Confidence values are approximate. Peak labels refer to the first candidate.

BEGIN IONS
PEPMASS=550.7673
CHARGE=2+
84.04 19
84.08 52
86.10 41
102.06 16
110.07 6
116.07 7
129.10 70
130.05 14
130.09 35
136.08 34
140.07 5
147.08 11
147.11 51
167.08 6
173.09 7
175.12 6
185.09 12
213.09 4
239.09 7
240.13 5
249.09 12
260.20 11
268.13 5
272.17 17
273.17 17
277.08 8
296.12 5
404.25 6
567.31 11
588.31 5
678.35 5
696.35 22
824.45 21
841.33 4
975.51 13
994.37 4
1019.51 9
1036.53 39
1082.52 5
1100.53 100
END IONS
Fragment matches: 147.11 (y1+), 260.20 (y2+), 404.25 (y4+), 567.31 (y5+), 696.35 (y6+), 824.45 (y7+), 277.08 (b2+), 841.33 (b7+), 129.10 (y1-H2O+), 130.09 (y1-NH3+), 678.35 (y6-H2O+), 213.09 (b2-CH4SO+), 249.09 (a2+), 1100.53 (precursor+), 84.04 (imm(E-H2O)), 84.08 (imm(K-NH3)), 86.10 (imm(L/I)), 102.06 (imm(E)), 136.08 (imm(Y))
Putative IDs: {"M(ox)EKEYGSLK": 0.99}
Mods: oxidation on M1; Formula: C47H77N11O17S; Monoisotopic mass: 1099.5220 Da; Share of listed intensity explained: 72%; Bond coverage: 6 of 8; Source protein: Secretogranin-3 (SCG3, Q8WXD2); Residues: 376-384

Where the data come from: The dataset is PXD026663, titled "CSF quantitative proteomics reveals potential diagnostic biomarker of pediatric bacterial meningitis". Sample organism: Homo sapiens. Sample details: material: cerebrospinal fluid. The digest was prepared with trypsin. Analysis was carried out on Q Exactive. Fragments with a clear isotope pattern were recalculated as singly charged ions.